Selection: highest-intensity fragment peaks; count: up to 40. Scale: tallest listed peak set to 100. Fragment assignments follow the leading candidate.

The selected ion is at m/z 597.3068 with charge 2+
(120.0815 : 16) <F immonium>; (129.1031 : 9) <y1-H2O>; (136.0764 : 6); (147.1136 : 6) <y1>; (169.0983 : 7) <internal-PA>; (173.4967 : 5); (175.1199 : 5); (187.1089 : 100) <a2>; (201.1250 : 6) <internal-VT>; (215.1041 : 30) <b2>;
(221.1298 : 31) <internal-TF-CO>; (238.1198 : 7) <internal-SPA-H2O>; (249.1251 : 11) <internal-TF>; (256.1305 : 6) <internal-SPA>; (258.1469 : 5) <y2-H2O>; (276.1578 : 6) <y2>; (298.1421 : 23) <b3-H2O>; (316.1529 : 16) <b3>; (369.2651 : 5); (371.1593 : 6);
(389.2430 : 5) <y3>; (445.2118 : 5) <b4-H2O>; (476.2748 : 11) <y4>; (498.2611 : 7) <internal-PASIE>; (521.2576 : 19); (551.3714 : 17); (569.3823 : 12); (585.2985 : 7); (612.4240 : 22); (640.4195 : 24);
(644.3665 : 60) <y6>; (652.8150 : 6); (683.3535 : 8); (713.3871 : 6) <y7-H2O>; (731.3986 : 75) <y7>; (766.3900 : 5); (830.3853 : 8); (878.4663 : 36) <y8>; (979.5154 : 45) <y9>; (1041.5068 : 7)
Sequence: DVTFSPASIEK (confidence 0.99)
Chemical formula: C53H84N12O19
Theoretical neutral mass: 1192.5976 Da
Backbone bonds with an ion: 8 of 10
Protein: Mesencephalic astrocyte derived neurotrophic factor (MANF, A0A8D1BEY5)
Residues: 55-65
Species: Sus scrofa

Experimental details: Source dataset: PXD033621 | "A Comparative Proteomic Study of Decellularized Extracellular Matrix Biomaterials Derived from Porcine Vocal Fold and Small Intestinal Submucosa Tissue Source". Species sampled: Sus scrofa. The study compares the proteomes of decellularized extracellular matrix (dECM) biomaterials from two porcine tissue sources. Native vocal fold tissue, vocal fold dECM, and a commercial small intestinal submucosa dECM were each analysed in six runs. Sample details: material: vocal fold; treatment: decellularized. The digesting enzyme was trypsin. The mass spectrometer was Orbitrap Fusion.